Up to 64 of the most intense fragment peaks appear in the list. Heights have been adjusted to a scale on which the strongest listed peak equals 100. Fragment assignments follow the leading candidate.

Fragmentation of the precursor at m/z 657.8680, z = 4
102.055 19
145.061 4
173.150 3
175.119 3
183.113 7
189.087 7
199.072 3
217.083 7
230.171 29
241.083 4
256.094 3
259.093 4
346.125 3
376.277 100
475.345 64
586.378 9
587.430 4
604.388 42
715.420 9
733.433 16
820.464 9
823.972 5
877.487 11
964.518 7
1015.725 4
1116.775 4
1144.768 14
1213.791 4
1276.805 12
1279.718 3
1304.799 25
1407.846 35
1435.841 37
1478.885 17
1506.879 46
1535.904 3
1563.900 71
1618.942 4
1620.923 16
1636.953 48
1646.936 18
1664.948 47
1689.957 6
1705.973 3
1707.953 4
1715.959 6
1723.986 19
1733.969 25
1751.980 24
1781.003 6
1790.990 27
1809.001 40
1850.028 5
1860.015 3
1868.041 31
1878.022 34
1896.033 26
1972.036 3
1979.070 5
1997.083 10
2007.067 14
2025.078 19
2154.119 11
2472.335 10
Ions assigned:
  376.28 y1 +K[TMT6plex]
  475.35 y2 +V
  604.39 y3 +E
  733.43 y4 +E
  820.46 y5 +S
  877.49 y6 +G
  964.52 y7 +S
  587.43 b1 +[TMT6plex]-K[TMT6plex]
  1015.73 b3 +AK[TMT6plex]
  1144.77 b4 +E
  1304.80 b5 +C[Carbamidomethyl]
  1435.84 b6 +M
  1506.88 b7 +A
  1563.90 b8 +G
  1664.95 b9 +T
  1751.98 b10 +S
  1809.00 b11 +G
  1896.03 b12 +S
  2025.08 b13 +E
  2154.12 b14 +E
  586.38 y3-H2O
  715.42 y4-H2O
  1646.94 b9-H2O
  823.97 b9-H2O++
  1733.97 b10-H2O
  1790.99 b11-H2O
  1878.02 b12-H2O
  2007.07 b13-H2O
  1116.78 a4
  1276.81 a5
  1407.85 a6
  1478.89 a7
  1535.90 a8
  1636.95 a9
  1723.99 a10
  1781.00 a11
  1868.04 a12
  1997.08 a13
  145.06 SG internal
  189.09 TS internal
  199.07 SE-H2O internal
  217.08 SE internal
  241.08 EE-H2O internal
  259.09 EE internal
  346.13 SEE internal
  102.06 E immonium
  230.17 intact tag
What it could be: {"[TMT6plex]-K[TMT6plex]AK[TMT6plex]EC[Carbamidomethyl]MAGTSGSEEVK[TMT6plex]": "almost certain"}
Mods: a TMT 6/10/11-plex tag on the N-terminus, a TMT 6/10/11-plex tag on K1, a TMT 6/10/11-plex tag on K3, carbamidomethylation on C5 and a TMT 6/10/11-plex tag on K16; Monoisotopic mass: 2627.4434 Da; Intensity explained: 92%; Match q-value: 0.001; Organism: Homo sapiens

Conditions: Organism: Homo sapiens. Sample details: strain: iPSC line with NKX2-1 GFP and SFTPC tdTomato reporters; material: iPSC-derived alveolar epithelial type 2 cells; genotype: doxycycline-inducible KRAS G12D in AAVS1; extract: whole proteome; tmt mix: doxycycline vs vehicle. enzyme=trypsin. Instrument = Q Exactive HF-X. Peaks come from MaxQuant's processed lists, in which most multiply charged fragments are given as 1+.